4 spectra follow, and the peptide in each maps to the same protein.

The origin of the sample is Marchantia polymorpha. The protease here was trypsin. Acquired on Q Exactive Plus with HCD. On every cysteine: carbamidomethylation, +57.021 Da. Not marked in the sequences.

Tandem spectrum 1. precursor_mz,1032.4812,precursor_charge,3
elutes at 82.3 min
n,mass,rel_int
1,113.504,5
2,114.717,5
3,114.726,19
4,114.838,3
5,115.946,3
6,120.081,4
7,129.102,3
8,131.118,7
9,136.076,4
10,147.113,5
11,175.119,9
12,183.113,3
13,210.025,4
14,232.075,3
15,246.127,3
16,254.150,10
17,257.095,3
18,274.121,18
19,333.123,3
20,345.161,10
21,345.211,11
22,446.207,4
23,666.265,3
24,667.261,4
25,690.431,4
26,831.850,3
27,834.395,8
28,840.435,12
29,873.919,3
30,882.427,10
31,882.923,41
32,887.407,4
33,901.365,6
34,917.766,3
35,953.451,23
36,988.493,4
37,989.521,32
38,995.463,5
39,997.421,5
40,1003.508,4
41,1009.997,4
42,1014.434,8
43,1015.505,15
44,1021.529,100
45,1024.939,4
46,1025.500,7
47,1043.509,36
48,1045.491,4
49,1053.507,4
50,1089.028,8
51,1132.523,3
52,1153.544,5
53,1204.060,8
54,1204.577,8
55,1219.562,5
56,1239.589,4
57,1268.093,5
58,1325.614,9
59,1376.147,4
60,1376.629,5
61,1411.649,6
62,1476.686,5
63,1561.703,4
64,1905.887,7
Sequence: ICATN[Deamidated]GATEASLPNFAGSLSHGYDVSEPTK (confident, 98%)
Fragment matches:
- 120.081: imm F
- 129.102: y1-H2O
- 136.076: imm Y
- 147.113: y1
- 246.127: a2
- 274.121: b2
- 333.123: internal-CAT
- 345.161: b3
- 345.211: y3
- 446.207: b4
- 901.365: b9-H2O
- 917.766: y27+++
- 953.451: y18++
- 995.463: y9
- 1009.997: y19++
- 1053.507: y20++
- 1089.028: y21++
- 1132.523: y10
- 1153.544: y22++
- 1204.060: y23++
- 1219.562: y11
- 1239.589: y24++
- 1268.093: b25++
- 1325.614: y26++
- 1376.147: y27++
- 1411.649: y28++
- 1476.686: y14
- 1905.887: y18

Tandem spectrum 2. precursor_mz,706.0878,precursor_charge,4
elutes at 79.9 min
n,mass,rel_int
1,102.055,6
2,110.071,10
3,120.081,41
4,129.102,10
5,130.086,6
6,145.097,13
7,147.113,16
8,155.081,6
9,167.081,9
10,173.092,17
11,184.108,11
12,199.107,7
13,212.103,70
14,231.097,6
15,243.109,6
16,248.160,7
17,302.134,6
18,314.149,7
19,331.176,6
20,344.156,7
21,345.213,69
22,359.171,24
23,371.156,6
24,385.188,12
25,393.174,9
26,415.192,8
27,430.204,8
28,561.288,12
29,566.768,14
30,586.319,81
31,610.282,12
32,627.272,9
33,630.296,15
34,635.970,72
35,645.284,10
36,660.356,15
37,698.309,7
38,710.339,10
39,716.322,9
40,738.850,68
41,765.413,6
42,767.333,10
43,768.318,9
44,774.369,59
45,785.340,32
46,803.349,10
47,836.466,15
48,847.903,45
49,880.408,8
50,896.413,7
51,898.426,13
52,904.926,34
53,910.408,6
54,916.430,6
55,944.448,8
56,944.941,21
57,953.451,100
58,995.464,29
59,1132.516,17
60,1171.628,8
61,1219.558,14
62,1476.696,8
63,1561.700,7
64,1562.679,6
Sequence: ATNGATEASLPNFAGSLSHGYDVSEPTK (confident, 99%)
Fragment matches:
- 102.055: imm E
- 110.071: imm H
- 120.081: imm F
- 129.102: y1-H2O
- 130.086: y1-NH3
- 145.097: a2
- 147.113: y1
- 155.081: b2-H2O
- 173.092: b2
- 184.108: internal-PN-CO
- 199.107: internal-PT
- 212.103: internal-PN
- 231.097: internal-TE
- 243.109: internal-NGA
- 248.160: y2
- 302.134: internal-ATE
- 344.156: b4
- 345.213: y3
- 359.171: internal-PNF
- 415.192: b5
- 430.204: internal-PNFA
- 561.288: y5
- 566.768: y10++
- 610.282: y11++
- 627.272: b7-H2O
- 635.970: y18+++
- 645.284: b7
- 660.356: y6
- 698.309: b8-H2O
- 710.339: y13++
- 716.322: b8
- 738.850: y14++
- 774.369: y15++
- 785.340: b9-H2O
- 803.349: b9
- 847.903: y16++
- 896.413: y17-NH3++
- 898.426: b10-H2O
- 904.926: y17++
- 916.430: b10
- 944.448: y18-H2O++
- 944.941: y18-NH3++
- 953.451: y18++
- 995.464: y9
- 1132.516: y10
- 1219.558: y11
- 1476.696: y14

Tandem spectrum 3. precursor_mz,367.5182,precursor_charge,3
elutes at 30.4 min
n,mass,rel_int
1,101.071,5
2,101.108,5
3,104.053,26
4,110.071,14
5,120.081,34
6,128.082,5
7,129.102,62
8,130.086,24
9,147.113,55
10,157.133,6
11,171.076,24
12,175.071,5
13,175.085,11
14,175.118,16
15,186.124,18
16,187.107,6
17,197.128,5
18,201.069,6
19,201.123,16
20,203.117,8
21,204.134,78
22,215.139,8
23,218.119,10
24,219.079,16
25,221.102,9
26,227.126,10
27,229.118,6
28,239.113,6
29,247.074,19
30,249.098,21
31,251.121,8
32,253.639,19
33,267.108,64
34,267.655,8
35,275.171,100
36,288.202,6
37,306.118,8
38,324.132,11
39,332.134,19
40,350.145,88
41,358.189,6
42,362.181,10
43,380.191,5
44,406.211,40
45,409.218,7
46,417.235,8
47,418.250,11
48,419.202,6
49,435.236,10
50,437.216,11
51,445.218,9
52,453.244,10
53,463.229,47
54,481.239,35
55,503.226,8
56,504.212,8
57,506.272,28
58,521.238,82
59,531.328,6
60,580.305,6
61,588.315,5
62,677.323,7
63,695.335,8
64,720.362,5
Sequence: EHTLVN[Deamidated]MAGK (confident, 99%)
Fragment matches:
- 101.108: imm K
- 104.053: imm M
- 110.071: imm H
- 129.102: y1-H2O
- 130.086: y1-NH3
- 147.113: y1
- 186.124: y2-H2O
- 187.107: y2-NH3
- 197.128: internal-TL-H2O
- 204.134: y2
- 215.139: internal-TL
- 219.079: internal-N[Deamidated]M-CO
- 239.113: a2
- 247.074: internal-N[Deamidated]M
- 249.098: b2-H2O
- 267.108: b2
- 275.171: y3
- 350.145: b3-H2O
- 406.211: y4
- 453.244: a4
- 463.229: b4-H2O
- 481.239: b4
- 504.212: y5-NH3
- 521.238: y5
- 580.305: b5
- 677.323: b6-H2O
- 695.335: b6

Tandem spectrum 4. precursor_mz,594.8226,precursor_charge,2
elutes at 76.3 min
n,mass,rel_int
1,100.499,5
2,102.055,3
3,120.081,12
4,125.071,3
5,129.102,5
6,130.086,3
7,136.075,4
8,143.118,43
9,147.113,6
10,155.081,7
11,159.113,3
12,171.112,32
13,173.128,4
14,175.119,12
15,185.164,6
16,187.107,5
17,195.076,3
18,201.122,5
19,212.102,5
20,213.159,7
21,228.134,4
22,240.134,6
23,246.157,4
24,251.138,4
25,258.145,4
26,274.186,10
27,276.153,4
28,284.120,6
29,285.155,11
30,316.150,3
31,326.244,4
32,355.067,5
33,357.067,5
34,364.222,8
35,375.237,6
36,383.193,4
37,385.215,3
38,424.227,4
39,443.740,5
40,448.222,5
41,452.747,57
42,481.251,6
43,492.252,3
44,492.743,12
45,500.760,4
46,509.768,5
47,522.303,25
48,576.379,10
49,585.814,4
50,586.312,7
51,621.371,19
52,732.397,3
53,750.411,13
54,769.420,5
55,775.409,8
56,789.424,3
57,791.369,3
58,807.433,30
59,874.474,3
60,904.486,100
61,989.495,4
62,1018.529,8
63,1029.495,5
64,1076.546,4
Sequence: GLNPGEVFTVR (confident, 99%)
Fragment matches:
- 102.055: imm E
- 120.081: imm F
- 143.118: a2
- 155.081: internal-PG
- 171.112: b2
- 173.128: internal-TV-CO
- 175.119: y1
- 201.122: internal-TV
- 212.102: internal-NP
- 228.134: internal-LN
- 274.186: y2
- 285.155: b3
- 375.237: y3
- 383.193: internal-PGEV
- 443.740: y8-H2O++
- 452.747: y8++
- 500.760: y9-H2O++
- 509.768: y9++
- 522.303: y4
- 585.814: precursor-H2O++
- 586.312: precursor-NH3++
- 621.371: y5
- 732.397: y6-H2O
- 750.411: y6
- 789.424: y7-H2O
- 807.433: y7
- 904.486: y8
- 1018.529: y9

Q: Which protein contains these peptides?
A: carbonic anhydrase (AXG93_1865s1160, A0A176WG83).

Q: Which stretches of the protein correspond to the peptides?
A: ICATNGATEASLPNFAGSLSHGYDVSEPTK (102-131), ATNGATEASLPNFAGSLSHGYDVSEPTK (104-131), GLNPGEVFTVR (196-206), EHTLVNMAGK (280-289).

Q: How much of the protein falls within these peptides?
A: 51 of 354 residues; coverage 14%.